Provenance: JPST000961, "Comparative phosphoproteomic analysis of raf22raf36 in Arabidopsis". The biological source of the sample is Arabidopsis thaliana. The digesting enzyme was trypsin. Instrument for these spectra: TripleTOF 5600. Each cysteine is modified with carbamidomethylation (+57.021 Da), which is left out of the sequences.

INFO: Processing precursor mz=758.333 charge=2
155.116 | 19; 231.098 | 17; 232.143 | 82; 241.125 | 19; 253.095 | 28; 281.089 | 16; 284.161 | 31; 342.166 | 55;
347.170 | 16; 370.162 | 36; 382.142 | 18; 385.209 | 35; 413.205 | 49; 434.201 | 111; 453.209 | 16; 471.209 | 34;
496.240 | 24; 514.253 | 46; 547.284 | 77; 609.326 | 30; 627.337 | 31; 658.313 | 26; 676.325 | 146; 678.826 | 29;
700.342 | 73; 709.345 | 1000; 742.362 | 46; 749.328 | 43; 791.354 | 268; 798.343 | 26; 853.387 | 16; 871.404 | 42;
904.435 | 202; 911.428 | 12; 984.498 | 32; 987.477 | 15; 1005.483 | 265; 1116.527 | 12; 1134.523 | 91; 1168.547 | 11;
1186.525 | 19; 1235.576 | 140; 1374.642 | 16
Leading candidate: T(+79.97)VTETIDEISDGR (secure)
Molecular formula: C58H99N16O29P | Explained intensity: 86% | Neutral mass: 1514.651 Da | Order taken from the database: T1-V2, G12-R13
Peak labels:
p-H3PO4++	709.35
y7+	791.35
y9+	1005.48
y8+	904.44
y6+	676.33
y11+	1235.58
y4+	434.20
y10+	1134.52
y2+	232.14
y5+	547.28
b4-H3PO4+	413.21
b5-H3PO4+	514.25
b7-H3PO4+	742.36
p-H2O++	749.33
b8-H3PO4+	871.40
b9-H3PO4+	984.50
b3-H3PO4+	284.16
b6-H3PO4+	627.34
a2+	253.10
y6-H2O+	658.31
b11-H3PO4+	1186.53
b3+	382.14
internal TE	231.10
y3+	347.17
b2+	281.09
y9-H2O+	987.48
y10-H2O+	1116.53